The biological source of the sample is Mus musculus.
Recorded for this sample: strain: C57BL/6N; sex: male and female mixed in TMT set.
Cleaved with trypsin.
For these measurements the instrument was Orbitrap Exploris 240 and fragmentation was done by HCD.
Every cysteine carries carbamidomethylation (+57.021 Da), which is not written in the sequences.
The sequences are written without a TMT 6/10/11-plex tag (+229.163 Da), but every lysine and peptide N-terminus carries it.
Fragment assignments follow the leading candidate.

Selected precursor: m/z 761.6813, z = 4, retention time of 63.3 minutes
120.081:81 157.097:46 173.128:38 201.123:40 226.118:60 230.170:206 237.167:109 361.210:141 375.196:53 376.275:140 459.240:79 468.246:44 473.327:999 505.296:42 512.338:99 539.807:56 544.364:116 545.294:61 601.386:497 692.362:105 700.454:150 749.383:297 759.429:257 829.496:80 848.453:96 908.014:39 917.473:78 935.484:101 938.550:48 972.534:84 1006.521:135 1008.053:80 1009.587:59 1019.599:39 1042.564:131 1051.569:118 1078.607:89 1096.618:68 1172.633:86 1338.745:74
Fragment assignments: y1 at 376.275; y2 at 473.327; y2(2+) at 237.167; y3 at 544.364; y4 at 601.386; y5 at 700.454; y6 at 829.496; y16(2+) at 1019.599; b1 at 361.210; b3 at 545.294; b4 at 692.362; b5 at 749.383; b6 at 848.453; b7 at 935.484; b8 at 1006.521; b11(2+) at 759.429; b14(2+) at 908.014; b15(2+) at 972.534; b16(2+) at 1008.053; b17(2+) at 1051.569; b19(2+) at 1172.633; b7-H2O at 917.473; b17-H2O(2+) at 1042.564; int. GV at 157.097; int. SL-CO at 173.128; int. SL at 201.123; int. APG at 226.118; int. PGK at 512.338; imm(F) at 120.081; tag ion at 230.170
Top hit: MPSFGVSAPGKPSLEASLEVGAPK
Match probability: 0.99
Formula: C129[13C]12H230N29[15N]3O39S | Calculated mass: 3042.7032 Da | Mass error: -2.3 ppm | Share of listed intensity explained: 88% | Species: Mus musculus | Measured neutral mass: 3042.696 Da | Order not fixed by the main ion series: P2-S3, P9-K11, P12-L14